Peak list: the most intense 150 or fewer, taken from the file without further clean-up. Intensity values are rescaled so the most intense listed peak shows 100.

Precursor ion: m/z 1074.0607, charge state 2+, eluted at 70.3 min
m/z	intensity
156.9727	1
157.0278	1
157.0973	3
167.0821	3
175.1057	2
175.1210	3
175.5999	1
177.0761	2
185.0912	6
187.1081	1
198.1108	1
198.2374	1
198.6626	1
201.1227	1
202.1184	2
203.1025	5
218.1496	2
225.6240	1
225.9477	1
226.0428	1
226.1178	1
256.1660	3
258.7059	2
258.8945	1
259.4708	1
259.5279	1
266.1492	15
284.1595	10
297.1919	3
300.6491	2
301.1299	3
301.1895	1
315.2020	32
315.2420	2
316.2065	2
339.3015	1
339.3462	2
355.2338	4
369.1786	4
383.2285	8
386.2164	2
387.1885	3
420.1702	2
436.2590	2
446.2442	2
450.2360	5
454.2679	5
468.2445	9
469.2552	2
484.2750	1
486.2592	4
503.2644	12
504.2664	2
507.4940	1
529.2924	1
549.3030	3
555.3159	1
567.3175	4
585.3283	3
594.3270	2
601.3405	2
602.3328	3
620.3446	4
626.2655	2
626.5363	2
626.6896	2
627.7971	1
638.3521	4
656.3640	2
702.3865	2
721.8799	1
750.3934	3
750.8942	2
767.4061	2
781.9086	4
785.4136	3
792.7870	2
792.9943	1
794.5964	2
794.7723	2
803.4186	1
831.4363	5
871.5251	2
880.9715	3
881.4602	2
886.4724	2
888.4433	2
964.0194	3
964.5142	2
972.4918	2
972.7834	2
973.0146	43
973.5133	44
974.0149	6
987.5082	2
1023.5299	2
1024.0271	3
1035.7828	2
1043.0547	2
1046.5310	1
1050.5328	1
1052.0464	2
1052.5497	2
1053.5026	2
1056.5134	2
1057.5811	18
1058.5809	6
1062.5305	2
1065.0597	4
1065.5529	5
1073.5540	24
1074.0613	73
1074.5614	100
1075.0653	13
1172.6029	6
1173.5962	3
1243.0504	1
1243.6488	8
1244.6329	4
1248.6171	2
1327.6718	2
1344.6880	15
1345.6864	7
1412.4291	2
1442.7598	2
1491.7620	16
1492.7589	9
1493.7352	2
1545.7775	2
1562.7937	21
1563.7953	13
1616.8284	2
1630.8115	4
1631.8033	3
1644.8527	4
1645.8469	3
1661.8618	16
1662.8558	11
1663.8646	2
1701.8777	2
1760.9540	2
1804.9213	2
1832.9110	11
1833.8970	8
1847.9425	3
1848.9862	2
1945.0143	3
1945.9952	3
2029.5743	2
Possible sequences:
1. TTPSVVAFTADGERLVGMPAK (very strong)
Error: -1.1 ppm
Cleavages seen: 17 of 20
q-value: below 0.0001
From protein: Stress-70 protein, mitochondrial (HSPA9, P38646)
Protein's organism: Homo sapiens
Assigned peaks: 157.0973 (internal VG); 175.1057 (a2); 185.0912 (b2-H2O); 187.1081 (internal SV); 201.1227 (y2-NH3); 203.1025 (b2); 218.1496 (y2); 266.1492 (internal PSV-H2O); 284.1595 (internal PSV); 297.1919 (y3-H2O); 315.2020 (y3); 316.2065 (y3 M+1); 369.1786 (b4-H2O); 383.2285 (internal PSVV); 387.1885 (b4); 446.2442 (y4); 454.2679 (internal PSVVA); 468.2445 (b5-H2O); 486.2592 (b5); 503.2644 (y5); 504.2664 (y5 M+1); 529.2924 (y10++); 567.3175 (b6-H2O); 585.3283 (b6); 602.3328 (y6); 638.3521 (b7-H2O); 656.3640 (b7); 781.9086 (y15++); 785.4136 (b8-H2O); 803.4186 (b8); 831.4363 (y16++); 871.5251 (y8); 880.9715 (y17++); 886.4724 (b9-H2O); 964.0194 (y19-H2O++); 964.5142 (y19-H2O++ M+1); 973.0146 (y19++); 973.5133 (y19++ M+1); 974.0149 (y19++ M+2); 1023.5299 (y20++); 1024.0271 (y20++ M+1); 1057.5811 (y10); 1058.5809 (y10 M+1); 1065.0597 (precursor-H2O++); 1065.5529 (precursor-H2O++ M+1); 1074.0613 (precursor++); 1074.5614 (precursor++ M+1); 1075.0653 (precursor++ M+2); 1172.6029 (y11); 1173.5962 (y11 M+1); 1243.6488 (y12); 1327.6718 (y13-NH3); 1344.6880 (y13); 1345.6864 (y13 M+1); 1491.7620 (y14); 1492.7589 (y14 M+1); 1545.7775 (b15); 1562.7937 (y15); 1563.7953 (y15 M+1); 1644.8527 (b16); 1645.8469 (b16 M+1); 1661.8618 (y16); 1662.8558 (y16 M+1); 1663.8646 (y16 M+2); 1701.8777 (b17); 1760.9540 (y17); 1804.9213 (a18); 1832.9110 (b18); 1847.9425 (y18); 1945.0143 (y19)

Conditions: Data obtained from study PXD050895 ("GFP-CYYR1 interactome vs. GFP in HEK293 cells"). Organism(s): Homo sapiens. Experimental condition: strain: HEK293; material: cell lysate; extract: GFP-Trap affinity pull-down. Digestion protease: trypsin. The measurements used Q Exactive HF-X as the mass spectrometer and HCD for fragmentation.